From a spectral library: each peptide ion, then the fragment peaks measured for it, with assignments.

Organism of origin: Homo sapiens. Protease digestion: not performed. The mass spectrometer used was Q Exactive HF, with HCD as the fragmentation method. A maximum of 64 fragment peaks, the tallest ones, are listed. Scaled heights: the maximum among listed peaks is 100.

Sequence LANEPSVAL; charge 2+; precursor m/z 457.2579
70.066   26 (immonium P) / 72.082   51 (immonium V) / 84.046   4 (immonium E-H2O) / 84.082   11 / 86.098   100 (immonium L/I) / 87.057   4 (immonium N) / 102.056   5 (immonium E) / 102.093   5 / 113.061   4 / 116.072   3
120.082   5 / 123.118   4 / 129.103   11 / 132.097   3 / 132.103   75 (y1) / 136.077   5 / 143.119   4 (int(VA-CO)) / 157.135   17 (a2) / 167.083   4 (int(PS-H2O)) / 169.135   2
171.114   5 (int(VA)) / 173.130   2 / 175.121   6 / 185.094   4 (int(PS)) / 185.130   13 (b2) / 186.089   3 (int(AN)) / 187.110   3 (int(SV)) / 199.182   3 / 201.125   5 / 202.109   6
203.141   37 (y2) / 213.168   15 / 226.084   3 (int(NE-H2O)) / 229.120   4 / 243.136   2 / 244.095   9 (int(NE)) / 256.168   3 / 266.152   7 (int(PSV-H2O)) / 284.164   7 (int(PSV)) / 299.174   6 (b3)
302.115   3 / 305.690   27 / 315.132   3 (int(ANE)) / 325.215   3 / 334.729   2 / 335.232   4 / 341.148   2 (int(NEP)) / 355.201   9 (int(PSVA)) / 377.185   3 / 384.205   25
400.222   3 (a4) / 401.171   5 / 428.216   11 (b4) / 439.106   3 / 440.097   3 / 444.297   3 / 450.276   3 / 468.284   3 (y5-H2O) / 501.318   16 / 513.319   6
594.293   8 (b6-H2O) / 612.304   5 (b6) / 693.362   4 (b7-H2O) / 711.372   4 (b7)
Reliability: 99%

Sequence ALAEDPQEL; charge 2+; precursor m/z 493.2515
70.066   36 (immonium P) / 72.082   26 / 74.061   2 / 84.046   22 (immonium E-H2O) / 84.082   7 / 86.098   100 (immonium L/I) / 101.072   11 (immonium Q) / 102.056   28 (immonium E) / 110.073   6 / 115.088   8
118.088   3 / 120.082   10 / 129.104   9 / 132.103   49 (y1) / 155.083   2 / 157.135   69 (a2) / 173.094   6 (int(AE-CO)) / 173.130   8 / 185.094   3 / 185.130   42 (b2)
185.166   4 / 187.110   7 / 187.145   3 / 197.130   13 / 198.126   4 (int(PQ-CO)) / 200.142   3 / 201.089   11 (int(AE)) / 201.126   3 / 215.141   2 / 217.083   3
226.121   30 (int(PQ)) / 227.105   3 / 230.115   2 (int(QE-CO)) / 241.084   3 / 243.136   34 (y2-H2O) / 249.126   4 / 256.168   8 (b3) / 258.111   3 (int(QE)) / 261.147   3 (y2) / 302.115   3
302.174   4 / 316.117   14 (int(AED)) / 338.138   7 / 341.148   5 (int(DPQ)) / 355.164   16 (int(PQE)) / 371.197   3 (y3-H2O) / 379.016   4 / 379.168   4 / 385.212   2 (b4) / 397.026   4
399.121   2 / 401.117   3 / 426.202   2 / 429.202   3 (int(LAED)) / 469.235   4 (y4-NH3) / 470.193   4 (int(EDPQ)) / 482.911   9 / 483.246   4 / 486.260   7 (y4) / 500.239   14 (b5)
529.277   3 / 606.359   2 / 670.274   3 / 725.348   4 (b7)
Reliability: 99%